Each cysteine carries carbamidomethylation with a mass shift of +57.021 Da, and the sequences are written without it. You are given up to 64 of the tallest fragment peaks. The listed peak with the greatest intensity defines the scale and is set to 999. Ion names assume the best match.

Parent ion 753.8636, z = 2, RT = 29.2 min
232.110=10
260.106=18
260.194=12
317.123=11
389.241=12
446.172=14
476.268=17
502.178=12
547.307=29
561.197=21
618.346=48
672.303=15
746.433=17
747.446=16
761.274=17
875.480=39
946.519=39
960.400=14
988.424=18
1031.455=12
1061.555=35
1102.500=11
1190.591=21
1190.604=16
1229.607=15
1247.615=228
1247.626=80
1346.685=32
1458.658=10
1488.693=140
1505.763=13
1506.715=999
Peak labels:
260.194,y2 +LK
389.241,y3 +E
476.268,y4 +S
547.307,y5 +A
618.346,y6 +A
746.433,y7 +K
875.480,y8 +E
946.519,y9 +A
1061.555,y10 +D
1190.591,y11 +E
1247.615,y12 +G
1346.685,y13 +V
260.106,b2 +CV
317.123,b3 +G
446.172,b4 +E
561.197,b5 +D
761.274,b7 +AE
960.400,b9 +KA
1031.455,b10 +A
1229.607,y12-H2O
672.303,b13-NH3²⁺
232.110,a2
1506.715,parent
Peptide candidates:
* CVGEDAEKAASELK: 0.99
Theoretical neutral mass: 1505.7032 Da
Precursor error: +6.3 ppm
Explained intensity: 84%
Cleavages seen: 12 of 13
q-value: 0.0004
Taxon: Chryseobacterium nematophagum
Measured neutral mass: 1505.713 Da
Cleavage: one end was not made by the enzyme

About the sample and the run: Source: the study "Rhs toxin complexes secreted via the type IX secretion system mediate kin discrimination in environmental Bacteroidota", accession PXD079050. Sample origin: Chryseobacterium nematophagum. Overnight culture supernatants were filtered and proteins precipitated with TCA, then digested with trypsin by FASP. Peptides were run by nanoLC on a C18 Aurora column coupled to a timsTOF HT in DDA-PASEF mode. Conditions of this sample: material: culture supernatant (secreted proteins); time: overnight culture; extract: TCA precipitation. Protease for the digest: trypsin. Measured on timsTOF HT.